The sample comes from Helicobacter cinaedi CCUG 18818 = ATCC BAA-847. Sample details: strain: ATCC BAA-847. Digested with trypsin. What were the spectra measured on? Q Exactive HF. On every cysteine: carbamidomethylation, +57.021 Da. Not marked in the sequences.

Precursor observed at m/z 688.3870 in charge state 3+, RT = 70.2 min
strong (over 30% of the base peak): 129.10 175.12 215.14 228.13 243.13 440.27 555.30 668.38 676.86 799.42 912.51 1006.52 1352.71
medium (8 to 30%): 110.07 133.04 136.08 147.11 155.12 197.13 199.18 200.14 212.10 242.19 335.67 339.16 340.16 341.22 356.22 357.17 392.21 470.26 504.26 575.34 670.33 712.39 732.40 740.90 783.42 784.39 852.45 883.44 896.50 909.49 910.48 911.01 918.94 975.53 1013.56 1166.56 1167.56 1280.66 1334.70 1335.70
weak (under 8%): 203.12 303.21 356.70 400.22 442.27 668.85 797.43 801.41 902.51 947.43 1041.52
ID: IELNLKPNQTLMIDHKR
Assignment confidence: 99%
PTMs: none
Calculated monoisotopic mass: 2062.1357 Da
Intensity explained: 67%
Backbone bonds with an ion: 13 of 16
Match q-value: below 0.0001
Measured neutral mass: 2062.139 Da
Order taken from the database: L3-N4, P7-Q9
Annotation:
- y1, 175.12
- y2, 303.21
- y3, 440.27
- y4, 555.30
- y5, 668.38
- y6, 799.42
- y6^2, 400.22
- y7, 912.51
- y8, 1013.56
- y11, 1352.71
- y11^2, 676.86
- y12^2, 740.90
- y15^2, 911.01
- y16^2, 975.53
- b2, 243.13
- b4, 470.26
- y11-18, 1334.70
- y12-17^2, 732.40
- a2, 215.14
- a4, 442.27
- int LN-28, 200.14
- int PN, 212.10
- int LN, 228.13
- int LK, 242.19
- int ELN-18, 339.16
- int PNQ, 340.16
- int LNL, 341.22
- int ELN, 357.17
- imm H, 110.07